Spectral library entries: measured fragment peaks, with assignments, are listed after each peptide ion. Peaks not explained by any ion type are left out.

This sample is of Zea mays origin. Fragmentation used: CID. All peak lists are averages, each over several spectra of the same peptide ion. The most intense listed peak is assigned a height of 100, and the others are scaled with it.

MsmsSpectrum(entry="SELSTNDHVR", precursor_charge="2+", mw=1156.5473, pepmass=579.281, mz=np.array([189.087, 217.076, 330.160, 371.174, 411.238, 414.702, 417.185, 462.220, 471.236, 492.215, 526.266, 535.755, 570.269, 623.273, 640.308, 724.325, 729.298, 741.354, 810.366, 811.364, 828.383, 884.368, 924.428, 941.466, 966.383]), intensity=np.array([3, 10, 5, 11, 19, 9, 4, 3, 23, 3, 9, 10, 5, 3, 33, 6, 4, 54, 10, 17, 100, 8, 4, 51, 3]), label=["a2", "b2", "b3", "y6²⁺", "y3", "y7²⁺", "b4", "y8-H2O²⁺", "y8²⁺", "b9²⁺", "y4", "y9²⁺", "p-H2O²⁺", "y5-NH3", "y5", "y6-NH3", "b7-H2O", "y6", "y7-H2O", "y7-NH3", "y7", "b8", "y8-NH3", "y8", "b9-NH3"])
Chance of being right: 0.99

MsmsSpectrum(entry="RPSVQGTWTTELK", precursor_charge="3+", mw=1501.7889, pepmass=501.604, mz=np.array([341.185, 380.693, 412.261, 440.253, 459.231, 490.275, 495.596, 568.312, 591.328, 597.335, 625.335, 698.376, 708.357, 709.366, 726.381, 777.403, 878.461, 935.470]), intensity=np.array([27, 19, 26, 40, 12, 28, 17, 31, 100, 18, 50, 11, 9, 21, 46, 99, 18, 34]), label=["b3", "y6-NH3²⁺", "a4", "b4", "y8-H2O²⁺", "y4", "p-H2O³⁺", "b5", "y5", "a6", "b6", "a7", "b7-H2O", "b7-NH3", "b7", "y6", "y7", "y8"])
Chance of being right: 0.99

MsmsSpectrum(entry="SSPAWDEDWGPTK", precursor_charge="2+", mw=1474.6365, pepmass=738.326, mz=np.array([254.110, 343.155, 402.231, 588.307, 651.286, 694.803, 703.343, 714.269, 729.301, 832.374, 888.325, 929.382, 947.400, 1133.474, 1134.478, 1204.518]), intensity=np.array([3, 8, 4, 4, 100, 10, 3, 3, 13, 5, 3, 5, 13, 15, 16, 4]), label=["b3-H2O", "b4", "y4", "y5", "y11²⁺", "y12²⁺", "y6", "internal-PAWDED", "p-H2O²⁺", "y7", "b8", "y8-H2O", "y8", "y9", "y9 13C", "y10"])
Chance of being right: 0.99